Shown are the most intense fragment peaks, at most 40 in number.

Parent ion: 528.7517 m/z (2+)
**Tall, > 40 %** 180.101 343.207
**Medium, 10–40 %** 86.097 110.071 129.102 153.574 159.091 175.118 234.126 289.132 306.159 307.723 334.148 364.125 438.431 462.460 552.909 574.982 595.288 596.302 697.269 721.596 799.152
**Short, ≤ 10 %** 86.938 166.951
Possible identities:
1. WFQHDPAR, 95%
Modified residues: none | Calculated mass: 1055.4937 Da | Error: -4.6 ppm | Backbone bonds with an ion: 4 of 7 | Species: Nitrospira moscoviensis
Identified fragments: {"y3": 343.21, "a2": 306.16, "y1": 175.12, "imm. W": 159.09, "imm. H": 110.07, "y5": 595.29, "b2": 334.15, "b5-NH3": 697.27}

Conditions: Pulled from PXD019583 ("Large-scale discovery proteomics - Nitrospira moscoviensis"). The sample analysed here came from Nitrospira moscoviensis. Experimental condition: run type: fraction series; strain: M-1; genome: NZ_CP011801.1; material: cells; medium: NOB mineral salts medium with nitrite; setting: membrane bioreactor, steady state; extract: soluble protein fraction, high pH reversed-phase fractionated; fraction: high pH fraction 6. Peptides were generated by digestion with trypsin. The measurements were made on Q Exactive.